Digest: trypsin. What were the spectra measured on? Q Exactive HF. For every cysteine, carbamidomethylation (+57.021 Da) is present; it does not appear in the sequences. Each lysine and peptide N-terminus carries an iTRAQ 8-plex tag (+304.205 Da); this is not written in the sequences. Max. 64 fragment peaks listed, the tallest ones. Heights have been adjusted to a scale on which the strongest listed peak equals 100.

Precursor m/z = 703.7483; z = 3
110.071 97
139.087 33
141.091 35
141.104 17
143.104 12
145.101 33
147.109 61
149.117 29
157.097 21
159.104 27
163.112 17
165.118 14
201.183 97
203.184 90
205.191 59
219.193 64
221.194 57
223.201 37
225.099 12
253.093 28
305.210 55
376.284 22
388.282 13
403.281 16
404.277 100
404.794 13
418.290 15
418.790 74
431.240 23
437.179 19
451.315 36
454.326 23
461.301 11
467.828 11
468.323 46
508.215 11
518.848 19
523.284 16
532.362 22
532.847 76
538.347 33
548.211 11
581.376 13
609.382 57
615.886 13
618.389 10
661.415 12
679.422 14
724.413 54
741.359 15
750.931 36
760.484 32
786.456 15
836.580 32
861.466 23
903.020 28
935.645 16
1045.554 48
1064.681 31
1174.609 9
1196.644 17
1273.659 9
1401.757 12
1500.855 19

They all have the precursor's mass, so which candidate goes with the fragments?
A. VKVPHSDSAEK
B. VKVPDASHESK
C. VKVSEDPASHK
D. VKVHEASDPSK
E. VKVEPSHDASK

VKVEPSHDASK, listed as E.

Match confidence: firm, 99%
Assignments: 451.315 y1; 538.347 y2; 609.382 y3; 724.413 y4; 861.466 y5; 431.240 y5^2; 1045.554 y7; 523.284 y7^2; 1174.609 y8; 1273.659 y9; 404.277 b1; 836.580 b2; 418.790 b2^2; 935.645 b3; 468.323 b3^2; 1064.681 b4; 532.847 b4^2; 581.376 b5^2; 1500.855 b8; 750.931 b8^2; 786.456 b9^2; 615.886 b6-H2O^2; 376.284 a1; 225.099 internal-SH; 253.093 internal-HD; 508.215 internal-PSHDA; 661.415 internal-KVE; 110.071 imm(H); 305.210 cleaved tag